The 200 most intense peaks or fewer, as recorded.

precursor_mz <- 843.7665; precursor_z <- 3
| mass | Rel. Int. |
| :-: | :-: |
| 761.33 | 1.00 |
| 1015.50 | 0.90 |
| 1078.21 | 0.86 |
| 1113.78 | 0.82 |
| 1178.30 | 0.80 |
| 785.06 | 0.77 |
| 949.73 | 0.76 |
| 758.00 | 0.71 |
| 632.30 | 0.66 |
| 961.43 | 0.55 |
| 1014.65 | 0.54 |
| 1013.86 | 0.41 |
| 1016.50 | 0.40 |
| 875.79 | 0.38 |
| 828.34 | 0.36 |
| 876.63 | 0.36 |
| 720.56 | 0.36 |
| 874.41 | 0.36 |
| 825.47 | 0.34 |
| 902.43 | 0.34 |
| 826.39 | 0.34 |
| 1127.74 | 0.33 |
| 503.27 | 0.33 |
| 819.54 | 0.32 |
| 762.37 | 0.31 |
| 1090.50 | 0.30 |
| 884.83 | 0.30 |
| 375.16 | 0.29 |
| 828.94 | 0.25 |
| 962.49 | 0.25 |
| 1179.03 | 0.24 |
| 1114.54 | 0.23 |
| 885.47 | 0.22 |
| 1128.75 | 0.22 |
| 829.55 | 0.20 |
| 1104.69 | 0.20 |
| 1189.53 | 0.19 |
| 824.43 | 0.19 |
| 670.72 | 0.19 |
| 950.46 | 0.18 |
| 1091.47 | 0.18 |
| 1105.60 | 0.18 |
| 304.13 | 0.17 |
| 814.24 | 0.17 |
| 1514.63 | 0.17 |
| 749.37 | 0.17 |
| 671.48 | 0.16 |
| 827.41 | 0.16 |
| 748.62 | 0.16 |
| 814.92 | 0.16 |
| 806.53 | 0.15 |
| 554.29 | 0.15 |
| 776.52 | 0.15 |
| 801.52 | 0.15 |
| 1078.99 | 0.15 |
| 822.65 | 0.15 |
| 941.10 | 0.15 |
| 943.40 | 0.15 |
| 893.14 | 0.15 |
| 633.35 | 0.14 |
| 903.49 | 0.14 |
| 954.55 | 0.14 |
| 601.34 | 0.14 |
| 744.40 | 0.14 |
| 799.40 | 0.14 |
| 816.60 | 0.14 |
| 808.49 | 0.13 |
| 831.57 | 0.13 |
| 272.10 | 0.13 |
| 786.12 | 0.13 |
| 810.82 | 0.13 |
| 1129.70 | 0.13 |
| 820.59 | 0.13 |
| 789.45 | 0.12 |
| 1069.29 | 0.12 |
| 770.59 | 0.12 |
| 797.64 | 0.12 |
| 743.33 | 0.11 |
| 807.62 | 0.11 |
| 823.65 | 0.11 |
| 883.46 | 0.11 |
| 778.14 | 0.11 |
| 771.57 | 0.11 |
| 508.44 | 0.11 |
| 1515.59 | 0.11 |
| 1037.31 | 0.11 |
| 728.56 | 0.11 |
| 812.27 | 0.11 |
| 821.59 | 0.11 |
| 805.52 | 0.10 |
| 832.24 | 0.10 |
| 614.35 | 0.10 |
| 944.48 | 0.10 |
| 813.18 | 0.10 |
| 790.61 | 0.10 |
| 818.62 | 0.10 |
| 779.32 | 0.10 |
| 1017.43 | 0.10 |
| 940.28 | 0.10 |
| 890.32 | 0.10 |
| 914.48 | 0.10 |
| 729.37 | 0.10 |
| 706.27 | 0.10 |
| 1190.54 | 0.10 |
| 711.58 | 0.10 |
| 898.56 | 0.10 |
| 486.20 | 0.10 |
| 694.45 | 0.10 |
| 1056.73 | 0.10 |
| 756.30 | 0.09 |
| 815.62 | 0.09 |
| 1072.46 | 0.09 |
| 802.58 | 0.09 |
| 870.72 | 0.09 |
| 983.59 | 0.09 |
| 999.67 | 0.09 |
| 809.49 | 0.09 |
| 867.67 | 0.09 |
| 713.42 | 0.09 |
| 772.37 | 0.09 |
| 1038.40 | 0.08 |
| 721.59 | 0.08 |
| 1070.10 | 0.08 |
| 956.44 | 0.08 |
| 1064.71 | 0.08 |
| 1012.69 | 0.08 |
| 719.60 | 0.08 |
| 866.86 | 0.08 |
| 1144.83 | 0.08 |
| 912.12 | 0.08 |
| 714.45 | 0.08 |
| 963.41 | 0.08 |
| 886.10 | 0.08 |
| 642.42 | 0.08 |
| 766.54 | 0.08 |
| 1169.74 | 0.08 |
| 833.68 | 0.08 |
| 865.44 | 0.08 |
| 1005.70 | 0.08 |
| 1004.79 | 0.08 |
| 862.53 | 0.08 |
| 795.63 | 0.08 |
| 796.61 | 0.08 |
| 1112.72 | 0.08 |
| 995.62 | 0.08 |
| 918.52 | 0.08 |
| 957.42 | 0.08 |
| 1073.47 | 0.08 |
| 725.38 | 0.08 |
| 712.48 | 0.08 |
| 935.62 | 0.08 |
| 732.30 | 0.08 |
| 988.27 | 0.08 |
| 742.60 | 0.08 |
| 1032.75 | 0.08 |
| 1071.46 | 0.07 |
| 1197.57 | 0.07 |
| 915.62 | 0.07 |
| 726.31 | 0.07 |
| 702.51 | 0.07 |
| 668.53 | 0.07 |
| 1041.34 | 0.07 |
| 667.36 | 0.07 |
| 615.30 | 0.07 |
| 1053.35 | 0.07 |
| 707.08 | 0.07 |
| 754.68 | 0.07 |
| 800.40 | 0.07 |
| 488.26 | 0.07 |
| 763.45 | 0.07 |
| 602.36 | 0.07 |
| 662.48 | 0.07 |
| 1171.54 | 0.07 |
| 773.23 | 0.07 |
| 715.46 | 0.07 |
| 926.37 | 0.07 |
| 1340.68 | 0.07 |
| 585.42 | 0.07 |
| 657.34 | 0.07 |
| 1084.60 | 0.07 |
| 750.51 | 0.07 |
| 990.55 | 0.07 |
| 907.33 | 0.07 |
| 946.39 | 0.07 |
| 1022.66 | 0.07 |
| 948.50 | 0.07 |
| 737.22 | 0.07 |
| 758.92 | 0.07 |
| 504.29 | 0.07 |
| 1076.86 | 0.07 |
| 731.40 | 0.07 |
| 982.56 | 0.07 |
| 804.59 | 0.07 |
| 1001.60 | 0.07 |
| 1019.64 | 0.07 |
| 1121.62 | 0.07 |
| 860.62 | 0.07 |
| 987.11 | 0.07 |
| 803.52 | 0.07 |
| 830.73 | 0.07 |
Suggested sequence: RNFNLSGLLPEVVESIEEQAER [0.99]
Chemical formula: C109H177N31O38; Backbone bonds with an ion: 17 of 21; Observed mass: 2528.278 Da; Stretches of unproven order: R1-F3, L5-S6, E11-V12
Matched peaks: 304.13 [y2+], 375.16 [y3+], 486.20 [y4-NH3+], 503.27 [y4+], 508.44 [b9++], 632.30 [y5+], 633.35 [y5+ 13C], 720.56 [b13++], 732.30 [b6+], 743.33 [y6-H2O+], 758.00 [y13++], 761.33 [y6+], 762.37 [y6+ 13C], 785.06 [b14++], 789.45 [b7+], 819.54 [b15-H2O++], 828.34 [b15++], 874.41 [y7+], 885.47 [b8-NH3+ or b16++], 902.43 [b8+], 903.49 [b8+ 13C], 943.40 [y8-H2O+ or y17++], 949.73 [b17++], 961.43 [y8+], 962.49 [y8+ 13C], 999.67 [y18++], 1013.86 [b18++], 1015.50 [b9+], 1016.50 [b9+ 13C], 1056.73 [y19++], 1072.46 [y9-H2O+], 1078.21 [b19++], 1090.50 [y9+], 1091.47 [y9+ 13C], 1112.72 [b10+], 1113.78 [b20++], 1171.54 [y10-H2O+], 1178.30 [b21++], 1189.53 [y10+], 1190.54 [y10+ 13C], 1340.68 [b12+], 1514.63 [y13+], 1515.59 [y13+ 13C]

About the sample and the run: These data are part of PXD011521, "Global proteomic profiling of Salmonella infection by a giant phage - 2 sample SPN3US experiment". Enzyme used for proteolysis: trypsin. Recorded on LTQ Orbitrap Velos. The fragment scans are low resolution (about ±0.5 m/z).